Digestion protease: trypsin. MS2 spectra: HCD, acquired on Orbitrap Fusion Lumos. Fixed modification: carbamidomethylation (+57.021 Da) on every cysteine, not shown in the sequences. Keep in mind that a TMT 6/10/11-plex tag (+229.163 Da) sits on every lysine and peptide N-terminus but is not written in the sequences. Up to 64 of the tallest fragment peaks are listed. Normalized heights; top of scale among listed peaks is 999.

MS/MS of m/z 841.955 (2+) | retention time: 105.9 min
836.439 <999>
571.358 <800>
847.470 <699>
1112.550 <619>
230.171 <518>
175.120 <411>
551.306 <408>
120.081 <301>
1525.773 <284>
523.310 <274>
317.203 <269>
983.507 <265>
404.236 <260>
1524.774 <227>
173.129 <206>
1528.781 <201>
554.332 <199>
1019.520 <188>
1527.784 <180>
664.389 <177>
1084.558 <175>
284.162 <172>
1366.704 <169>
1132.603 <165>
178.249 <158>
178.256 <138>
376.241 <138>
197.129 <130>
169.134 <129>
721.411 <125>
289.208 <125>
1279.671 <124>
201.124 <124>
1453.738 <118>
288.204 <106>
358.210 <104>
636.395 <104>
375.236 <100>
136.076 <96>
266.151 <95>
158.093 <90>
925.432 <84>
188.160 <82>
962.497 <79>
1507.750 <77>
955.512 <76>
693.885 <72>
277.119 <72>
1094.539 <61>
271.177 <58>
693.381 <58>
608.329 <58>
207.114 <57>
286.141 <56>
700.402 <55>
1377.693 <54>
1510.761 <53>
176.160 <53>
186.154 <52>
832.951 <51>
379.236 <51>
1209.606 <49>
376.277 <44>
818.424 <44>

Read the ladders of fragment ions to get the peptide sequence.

Neutral precursor mass: 1681.895 Da, from m/z 841.955 at charge 2+.

y fragments, read from the C-terminus, starting with one water and one proton (19.018):
y1 175.120: +156.102 = R
y2 288.204: +113.084 = L/I
y3 375.236: +87.032 = S
y5 571.358: +196.122 = a gap that may be P + V (this step gives no order)
y6 700.402: +129.044 = E
y7 847.470: +147.068 = F
y8 962.497: +115.027 = D
y9 1019.520: +57.023 = G
y10 1132.603: +113.083 = L/I
y11 1279.671: +147.068 = F
y12 1366.704: +87.033 = S
Step from the last y ion to MH+: 316.20 = S with the terminal +229.16

b ladder, starting at 1.007 for a proton, read from the N-terminus:
b1 317.203: +316.196 = S with the terminal +229.16
b2 404.236: +87.033 = S
b3 551.306: +147.070 = F
b4 664.389: +113.083 = L/I
b5 721.411: +57.022 = G
b6 836.439: +115.028 = D
b7 983.507: +147.068 = F
b8 1112.550: +129.043 = E
b9 1209.606: +97.056 = P

b 1209.606 plus y 375.236 differs from the neutral mass plus two protons by 99.07 = V

The match is SSFLGDFEPVSIR (calculated mass 1681.888 Da). The mass differences alone cannot distinguish L from I.

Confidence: 0.99
Peak identities: immonium F (120.081); y1-NH3 (158.093); int. PV-CO (169.134); int. SI-CO (173.129); y1 (175.120); int. PV (197.129); int. SI (201.124); whole tag (230.171); int. PVS-H2O (266.151); y2-NH3 (271.177); int. FE (277.119); int. PVS (284.162); int. LGD (286.141); y2 (288.204); a1 (289.208); b1 (317.203); y3-NH3 (358.210); y3 (375.236); a2 (376.241); b2 (404.236); a3 (523.310); b3 (551.306); y5-NH3 (554.332); y5 (571.358); a4 (636.395); b4 (664.389); y6 (700.402); b5 (721.411); b6-H2O (818.424); prec-H2O 2+ (832.951); b6 (836.439); y7 (847.470); a7 (955.512); y8 (962.497); b7 (983.507); y9 (1019.520); a8 (1084.558); b8-H2O (1094.539); b8 (1112.550); y10 (1132.603); b9 (1209.606); y11 (1279.671); y12 (1366.704); b11-H2O (1377.693)